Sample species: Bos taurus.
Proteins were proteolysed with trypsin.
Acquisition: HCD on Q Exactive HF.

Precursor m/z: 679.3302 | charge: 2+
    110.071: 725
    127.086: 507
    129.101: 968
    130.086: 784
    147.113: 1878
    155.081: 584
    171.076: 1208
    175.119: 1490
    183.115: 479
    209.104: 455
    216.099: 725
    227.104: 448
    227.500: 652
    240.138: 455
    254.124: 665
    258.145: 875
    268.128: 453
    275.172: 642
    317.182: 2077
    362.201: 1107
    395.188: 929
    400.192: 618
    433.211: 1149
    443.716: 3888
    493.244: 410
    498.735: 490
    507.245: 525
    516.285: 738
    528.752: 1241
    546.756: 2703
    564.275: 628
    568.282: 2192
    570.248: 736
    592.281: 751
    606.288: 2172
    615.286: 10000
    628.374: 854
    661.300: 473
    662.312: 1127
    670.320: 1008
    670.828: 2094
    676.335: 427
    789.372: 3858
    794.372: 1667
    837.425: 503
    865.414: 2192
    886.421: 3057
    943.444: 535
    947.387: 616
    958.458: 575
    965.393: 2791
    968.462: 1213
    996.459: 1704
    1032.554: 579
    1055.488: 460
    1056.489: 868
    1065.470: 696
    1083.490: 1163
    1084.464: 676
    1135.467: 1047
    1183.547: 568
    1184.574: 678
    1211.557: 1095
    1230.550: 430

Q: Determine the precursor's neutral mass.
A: Mass (neutral) 1356.646 Da, computed as (m/z − 1.00728) × 2.

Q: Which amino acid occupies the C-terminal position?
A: Lysine (K)

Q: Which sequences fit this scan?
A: NREPAPEAMSQK - firm

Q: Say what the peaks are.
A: 129.101 y1-H2O, 130.086 y1-NH3, 147.113 y1, 254.124 b2-NH3, 258.145 y2-NH3, 275.172 y2, 362.201 y3, 400.192 b3, 433.211 b8 2+, 493.244 y4, 498.735 b9 2+, 564.275 y5, 568.282 b5, 606.288 b11 2+, 670.320 precursor-H2O 2+, 670.828 precursor-NH3 2+, 794.372 b7, 837.425 a8, 865.414 b8, 958.458 y9, 968.462 a9, 996.459 b9, 1055.488 a10, 1065.470 b10-H2O, 1083.490 b10, 1183.547 a11, 1211.557 b11

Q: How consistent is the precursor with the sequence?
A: From the calculated m/z, 679.3301, an error of +0.2 ppm follows.

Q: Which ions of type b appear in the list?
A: b3, b5, b7, b8, b9, b10 and b11.

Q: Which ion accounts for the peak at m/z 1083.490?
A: It is b10 at m/z 1083.490: the first 10 residues (NREPAPEAMS), charge 1+.